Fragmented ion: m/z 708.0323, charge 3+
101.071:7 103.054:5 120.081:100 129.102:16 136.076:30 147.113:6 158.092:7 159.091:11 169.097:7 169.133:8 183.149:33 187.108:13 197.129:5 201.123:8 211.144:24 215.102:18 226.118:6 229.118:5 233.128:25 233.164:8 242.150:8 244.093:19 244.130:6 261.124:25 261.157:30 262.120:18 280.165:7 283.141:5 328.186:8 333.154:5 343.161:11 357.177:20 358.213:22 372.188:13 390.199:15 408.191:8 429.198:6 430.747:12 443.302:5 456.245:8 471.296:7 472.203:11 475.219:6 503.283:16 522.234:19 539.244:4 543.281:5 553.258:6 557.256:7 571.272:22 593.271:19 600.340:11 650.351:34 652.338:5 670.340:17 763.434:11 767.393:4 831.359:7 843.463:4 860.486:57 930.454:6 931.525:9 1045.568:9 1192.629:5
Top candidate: VDIQDVPYFNAPIFLENK
ID confidence: almost certain, 99%
Also possible: none
PTMs: none | Molecular formula: C100H148N22O29 | Explained intensity: 91% | Neutral mass: 2121.075 Da
Identified fragments:
  147.113 y1
  261.157 y2
  390.199 y3
  503.283 y4
  650.351 y5
  763.434 y6
  860.486 y7
  430.747 y7++
  931.525 y8
  1045.568 y9
  1192.629 y10
  215.102 b2
  328.186 b3
  456.245 b4
  571.272 b5
  670.340 b6
  767.393 b7
  930.454 b8
  129.102 y1-H2O
  244.130 y2-NH3
  372.188 y3-H2O
  843.463 y7-NH3
  553.258 b5-H2O
  187.108 a2
  543.281 a5
  169.097 int(AP)
  169.133 int(VP-CO)
  183.149 int(PI-CO)
  197.129 int(VP)
  201.123 int(DI-CO)
  211.144 int(PI)
  229.118 int(DI)
  233.128 int(PY-CO)
  242.150 int(IQ)
  244.093 int(QD)
  261.124 int(PY)
  262.120 int(FN)
  283.141 int(NAP)
  333.154 int(FNA)
  343.161 int(QDV)
  357.177 int(DIQ)
  358.213 int(PIF)
  408.191 int(PYF)
  471.296 int(PIFL)
  472.203 int(DIQD)
  475.219 int(DVPY)
  522.234 int(PYFN)
  593.271 int(PYFNA)
  600.340 int(PIFLE)
  101.071 immonium Q
  120.081 immonium F
  136.076 immonium Y

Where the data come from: The origin of the sample is Drosophila melanogaster. Digestion enzyme: trypsin. Instrument used: Q Exactive. Fragmentation used: HCD.